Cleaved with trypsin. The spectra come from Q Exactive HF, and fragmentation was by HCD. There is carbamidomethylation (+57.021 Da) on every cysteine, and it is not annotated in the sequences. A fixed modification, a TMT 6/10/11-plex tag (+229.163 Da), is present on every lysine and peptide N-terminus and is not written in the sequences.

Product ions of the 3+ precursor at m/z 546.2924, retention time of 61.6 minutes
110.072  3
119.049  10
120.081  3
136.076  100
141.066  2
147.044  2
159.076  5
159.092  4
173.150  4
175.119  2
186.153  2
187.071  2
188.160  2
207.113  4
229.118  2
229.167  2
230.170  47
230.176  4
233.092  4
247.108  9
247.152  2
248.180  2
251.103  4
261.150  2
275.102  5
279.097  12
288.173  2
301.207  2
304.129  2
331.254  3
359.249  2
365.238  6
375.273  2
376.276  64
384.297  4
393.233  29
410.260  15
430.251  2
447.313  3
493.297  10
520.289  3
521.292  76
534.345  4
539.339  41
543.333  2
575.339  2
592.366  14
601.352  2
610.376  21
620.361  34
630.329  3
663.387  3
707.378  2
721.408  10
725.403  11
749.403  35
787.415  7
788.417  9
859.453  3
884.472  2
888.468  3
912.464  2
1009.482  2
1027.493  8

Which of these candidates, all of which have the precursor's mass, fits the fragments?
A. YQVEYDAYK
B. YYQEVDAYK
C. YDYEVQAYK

A fits best.

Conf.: 0.99
Identified fragments: y1 +K at 376.276; y2 +Y at 539.339; y3 +A at 610.376; y4 +D at 725.403; y5 +Y at 888.468; b1 +Y at 393.233; b2 +Q at 521.292; b3 +V at 620.361; b4 +E at 749.403; b5 +Y at 912.464; b6 +D at 1027.493; y1-NH3 at 359.249; b6-H2O at 1009.482; a1 at 365.238; a2 at 493.297; a3 at 592.366; a4 at 721.408; a5 at 884.472; internal DA-CO at 159.076; internal DA at 187.071; internal VE at 229.118; internal YD-CO at 251.103; internal YD at 279.097; immonium Y at 136.076; intact tag at 230.170